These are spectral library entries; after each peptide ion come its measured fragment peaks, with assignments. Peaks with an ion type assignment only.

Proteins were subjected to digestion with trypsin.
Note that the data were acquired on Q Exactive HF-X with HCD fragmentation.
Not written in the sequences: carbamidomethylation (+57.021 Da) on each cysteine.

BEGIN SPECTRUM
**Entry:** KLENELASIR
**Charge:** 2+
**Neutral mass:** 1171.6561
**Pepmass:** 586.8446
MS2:
175.123|34.6 y1
242.190|17.0 b2
446.279|21.1 y4
559.366|30.8 y5
578.333|42.0 precursor-NH3 2+
596.311|14.2 b5-H2O
597.300|17.3 b5-NH3
688.413|15.2 y6
802.453|42.4 y7
931.498|100.0 y8
1044.583|71.2 y9
END SPECTRUM
Assignment confidence: very high